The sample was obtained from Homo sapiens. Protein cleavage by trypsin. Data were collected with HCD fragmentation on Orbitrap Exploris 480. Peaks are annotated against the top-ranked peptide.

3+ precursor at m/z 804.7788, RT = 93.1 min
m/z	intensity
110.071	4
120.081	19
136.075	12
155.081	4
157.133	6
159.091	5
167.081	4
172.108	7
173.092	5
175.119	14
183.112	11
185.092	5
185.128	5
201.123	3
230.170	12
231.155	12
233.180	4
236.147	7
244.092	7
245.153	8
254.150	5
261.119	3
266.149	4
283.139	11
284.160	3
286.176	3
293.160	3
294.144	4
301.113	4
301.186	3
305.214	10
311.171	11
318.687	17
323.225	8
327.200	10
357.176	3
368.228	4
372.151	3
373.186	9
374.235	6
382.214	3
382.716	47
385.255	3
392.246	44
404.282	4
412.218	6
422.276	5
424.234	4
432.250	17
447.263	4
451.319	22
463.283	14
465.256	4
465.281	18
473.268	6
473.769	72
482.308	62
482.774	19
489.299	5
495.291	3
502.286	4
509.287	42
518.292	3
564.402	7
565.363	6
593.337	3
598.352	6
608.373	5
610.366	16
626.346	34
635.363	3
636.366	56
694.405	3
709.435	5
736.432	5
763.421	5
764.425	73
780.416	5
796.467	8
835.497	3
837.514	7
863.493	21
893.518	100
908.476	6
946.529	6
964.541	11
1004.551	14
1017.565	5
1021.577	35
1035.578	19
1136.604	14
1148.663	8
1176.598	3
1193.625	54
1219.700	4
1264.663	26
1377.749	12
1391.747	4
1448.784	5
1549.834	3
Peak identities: y1 175.12 | y3 385.26 | y4 482.31 | y5 610.37 | y6 709.44 | y7 796.47 | y8 893.52 | y8(2+) 447.26 | y9 1021.58 | y10 1136.60 | y11 1193.63 | y12 1264.66 | y13 1377.75 | y14 1448.78 | y15 1549.83 | b1 392.25 | b2 489.30 | b3 636.37 | b4 764.43 | b5 863.49 | b6 964.54 | b7 1035.58 | b8 1148.66 | b9 1219.70 | b11 1391.75 | y3-NH3 368.23 | y4-NH3 465.28 | y5-NH3 593.34 | y9-NH3 1004.55 | y9-H2O(2+) 502.29 | y11-NH3 1176.60 | b6-H2O 946.53 | b7-H2O 1017.57 | a3 608.37 | a4 736.43 | a5 835.50 | internal TA-H2O 155.08 | internal AL-CO 157.13 | internal PS-H2O 167.08 | internal TA 173.09 | internal VT-H2O 183.11 | internal PS 185.09 | internal AL 185.13 | internal VT 201.12 | internal DQ 244.09 | internal PSV-H2O 266.15 | internal PSV 284.16 | internal TAL 286.18 | internal GDQ 301.11 | internal LAGD 357.18 | internal AGDQ 372.15 | internal PFQ 373.19 | internal QPSV 412.22 | Imm-F 120.08 | whole tag 305.21
Sequence: [TMTpro]-SPFQVTALAGDQPSVQPPLR
Certainty: very strong
Elemental formula: C102[13C]7H175N27[15N]2O32; Theoretical neutral mass: 2411.3133 Da; Precursor mass error: +0.5 ppm; Backbone bonds with an ion: 18 of 19; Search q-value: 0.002; Protein match: Filamin-A (FLNA, P21333); Protein positions: 1734-1753; Precursor neutral mass: 2411.315 Da; Specificity: one end was not made by the enzyme; Stretches of unproven order: P18-L19